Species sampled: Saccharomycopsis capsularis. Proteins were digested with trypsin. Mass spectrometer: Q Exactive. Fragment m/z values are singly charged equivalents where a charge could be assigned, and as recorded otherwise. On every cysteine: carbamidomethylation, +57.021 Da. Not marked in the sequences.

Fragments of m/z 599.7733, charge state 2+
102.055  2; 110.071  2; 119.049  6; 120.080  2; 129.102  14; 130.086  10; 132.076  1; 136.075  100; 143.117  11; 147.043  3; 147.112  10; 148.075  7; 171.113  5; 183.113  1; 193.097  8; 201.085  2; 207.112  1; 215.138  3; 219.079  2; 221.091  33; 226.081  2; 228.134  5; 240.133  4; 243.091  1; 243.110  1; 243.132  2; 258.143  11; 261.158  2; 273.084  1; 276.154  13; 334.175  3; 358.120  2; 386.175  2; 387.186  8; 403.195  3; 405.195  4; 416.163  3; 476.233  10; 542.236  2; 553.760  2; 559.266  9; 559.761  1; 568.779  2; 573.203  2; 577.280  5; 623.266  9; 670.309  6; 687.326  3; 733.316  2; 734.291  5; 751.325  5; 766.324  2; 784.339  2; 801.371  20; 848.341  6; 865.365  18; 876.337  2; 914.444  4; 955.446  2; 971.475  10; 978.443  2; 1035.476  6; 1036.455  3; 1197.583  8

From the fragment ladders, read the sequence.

For the precursor at m/z 599.7733 in charge state 2+, the neutral mass is 1197.532 Da.

y ladder (C-terminus first), start = water + proton (19.018):
y1 147.112: +128.094 = K
y2 276.154: +129.042 = E
y3 405.195: +129.041 = E
y4 476.233: +71.038 = A
y5 623.266: +147.033 = M(+15.99)
y6 751.325: +128.059 = Q
y7 865.365: +114.040 = N
y8 978.443: +113.078 = L/I
y9 1035.476: +57.033 = G
From the last y ion up to MH+: 163.06 = Y

b ladder as read from the N-terminus, with a proton (1.007) as the base:
b2 221.091: +220.084 = a gap that could be G + Y
b3 334.175: +113.084 = L/I

YGLNQM[Oxidation]AEEK is the matched peptide, and its calculated mass is 1197.534 Da. The ladders do not distinguish L from I.

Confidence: confident
Fragment annotation: y1 = 147.112; y2 = 276.154; y3 = 405.195; y4 = 476.233; y5 = 623.266; y6 = 751.325; y7 = 865.365; y8 = 978.443; y9 = 1035.476; b2 = 221.091; b3 = 334.175; y1-H2O = 129.102; y1-NH3 = 130.086; y2-H2O = 258.143; y3-H2O = 387.186; y5-CH4SO = 559.266; y6-CH4SO = 687.326; y6-H2O = 733.316; y7-CH4SO = 801.371; y7-NH3 = 848.341; y9-CH4SO = 971.475; a2 = 193.097; int(GL-CO) = 143.117; int(GL) = 171.113; int(AE) = 201.085; int(M[Oxidation]A) = 219.079; int(LN) = 228.134; immonium E = 102.055; immonium Y = 136.075